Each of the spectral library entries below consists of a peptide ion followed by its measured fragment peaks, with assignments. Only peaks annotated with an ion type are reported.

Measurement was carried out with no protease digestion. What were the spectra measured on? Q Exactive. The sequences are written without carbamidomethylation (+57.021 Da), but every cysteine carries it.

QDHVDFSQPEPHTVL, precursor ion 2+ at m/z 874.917
(207.124,332) internal PH-CO
(209.140,103) internal HV-CO
(227.103,102) internal PE
(235.119,1000) internal PH
(237.135,99) internal HV
(318.156,222) internal PHT-H2O
(324.156,88) internal PEP
(336.167,230) internal PHT
(363.140,276) b3-H2O+
(364.125,558) b3-NH3+
(381.153,508) b3+
(435.235,177) internal PHTV
(452.227,82) a4+
(461.215,97) internal PEPH
(463.194,293) b4-NH3+
(469.279,92) y4+
(480.221,240) b4+
(548.320,380) y5-H2O+
(562.267,75) internal PEPHT
(566.331,875) y5+
(577.235,411) b5-H2O+
(661.331,73) internal PEPHTV
(700.305,102) b12-H2O++
(709.310,160) b12++
(714.321,176) a6+
(725.291,193) b6-NH3+
(742.320,339) b6+
(744.370,93) y13-H2O++
(750.831,91) b13-H2O++
(753.374,74) y13++
(759.833,71) b13++
(774.415,107) y7-H2O+
(792.426,441) y7+
(829.348,236) b7+
(865.915,78) precursor-H2O++
(866.411,256) precursor-NH3++
(939.396,418) b8-H2O+
(957.405,280) b8+
(1165.494,245) b10-H2O+
(1183.503,249) b10+
(1251.605,75) y11-H2O+
(1269.607,367) y11+
(1368.684,96) y12+
Match confidence: 99%

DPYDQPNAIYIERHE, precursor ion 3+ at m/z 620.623
(185.092,301) a2+
(212.103,237) internal PN
(233.129,40) internal PY-CO
(244.094,25) internal DQ
(249.160,130) internal IY-CO
(261.123,26) internal PY
(277.155,43) internal IY
(279.097,38) internal YD
(283.140,244) internal PNA
(285.120,100) y2+
(342.178,33) y5++
(358.138,39) b3-H2O+
(376.150,96) b3+
(396.224,29) internal PNAI
(423.710,93) y6++
(441.221,205) y3+
(480.251,32) y7++
(491.179,99) b4+
(504.210,58) internal PYDQ
(536.295,37) internal IERH
(562.298,102) internal YIER
(570.264,287) y4+
(676.342,35) y11-H2O++
(676.839,82) y11-NH3++
(683.347,489) y5+
(829.388,37) y6-NH3+
(830.330,43) b7+
(846.412,1000) y6+
(901.367,49) b8+
(959.496,277) y7+
(1030.533,132) y8+
(1144.573,36) y9+
(1241.627,177) y10+
Match confidence: 99%

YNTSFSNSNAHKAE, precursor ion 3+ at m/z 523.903
(161.092,165) internal TS-CO
(171.077,181) internal TS-H2O
(188.103,115) internal NT-CO
(189.087,359) internal TS
(200.139,417) internal KA
(202.082,188) internal SN
(207.113,1000) internal SF-CO
(209.103,110) internal AH
(216.098,212) internal NT
(235.108,197) internal SF
(250.119,189) a2+
(261.087,608) b2-NH3+
(266.161,655) internal HK
(278.113,819) b2+
(347.193,882) y3+
(410.179,134) internal SNAH
(427.195,104) y8-NH3++
(435.708,208) y8++
(479.224,616) y9++
(484.252,797) y4+
(544.249,121) y10-NH3++
(552.756,766) y10++
(555.291,161) y5+
(587.265,117) y11-H2O++
(596.272,661) y11++
(646.795,378) y12++
(669.331,352) y6+
(695.307,336) y13-NH3++
(756.365,408) y7+
(870.406,498) y8+
(940.418,295) y9-NH3+
(957.441,986) y9+
(1104.514,334) y10+
(1191.537,144) y11+
Match confidence: 99%

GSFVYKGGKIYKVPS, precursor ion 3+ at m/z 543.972
(145.061,39) b2+
(185.092,45) y2-H2O+
(203.103,1000) y2+
(274.119,292) b3-H2O+
(292.129,70) b3+
(302.171,84) y3+
(363.202,32) a4+
(371.241,57) internal KGGK
(391.198,38) b4+
(391.234,119) internal VYK
(495.955,30) y13+++
(504.318,69) internal IYKV
(538.829,44) y10++
(593.330,73) y5+
(620.359,126) y11++
(669.893,74) y12++
(948.555,30) y9+
Match confidence: 99%

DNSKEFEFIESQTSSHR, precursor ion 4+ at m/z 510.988
(175.119,316) y1+
(213.051,77) b2-NH3+
(215.139,213) internal IE-CO
(216.098,143) internal SQ
(230.077,137) b2+
(233.165,421) internal FI-CO
(243.134,179) internal IE
(249.124,107) internal EF-CO
(259.108,40) internal EF-H2O
(261.160,127) internal FI
(277.119,120) internal EF
(312.178,171) y2+
(349.172,80) y6-H2O++
(392.689,99) y7-H2O++
(399.211,263) y3+
(401.694,224) y7++
(428.179,75) b4-NH3+
(457.210,360) y8-H2O++
(466.216,249) y8++
(486.243,713) y4+
(522.760,146) y9++
(556.238,159) b5-H2O+
(569.281,73) y5-H2O+
(574.250,138) b5+
(587.291,1000) y5+
(596.291,67) y10++
(697.340,37) y6-H2O+
(698.322,150) y6-NH3+
(703.304,36) b6-H2O+
(704.291,90) b6-NH3+
(715.348,209) y6+
(721.315,115) b6+
(784.371,77) y7-H2O+
(802.381,737) y7+
(832.346,71) b7-H2O+
(833.333,143) b7-NH3+
(850.362,199) b7+
(913.413,131) y8-H2O+
(931.424,625) y8+
(997.427,96) b8+
(1044.503,37) y9+
Match confidence: 99%

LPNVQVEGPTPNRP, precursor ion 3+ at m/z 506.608
(155.082,57) internal GP
(171.113,108) internal PT-CO
(183.149,49) a2+
(186.124,49) internal NV-CO
(199.108,66) internal PT
(212.103,194) internal PN
(214.119,29) internal NV
(228.134,74) internal VQ
(242.137,124) y4++
(256.129,41) internal GPT
(272.172,31) y2+
(311.172,157) internal PNV
(325.187,65) b3+
(341.188,34) y6++
(368.205,88) y3-H2O+
(386.215,175) y3+
(396.261,80) a4+
(424.256,109) b4+
(439.230,176) internal PNVQ
(466.241,55) y4-NH3+
(483.268,1000) y4+
(524.321,26) a5+
(535.288,51) b5-NH3+
(538.299,86) internal PNVQV
(552.315,248) b5+
(584.316,180) y5+
(623.388,55) a6+
(634.356,44) b6-NH3+
(651.383,147) b6+
(663.362,80) y6-H2O+
(667.342,34) internal PNVQVE
(681.369,140) y6+
(720.379,145) y7-H2O+
(738.390,275) y7+
(780.427,32) b7+
(837.449,96) b8+
(849.422,90) y8-H2O+
(867.433,49) y8+
(948.491,33) y9-H2O+
Match confidence: 99%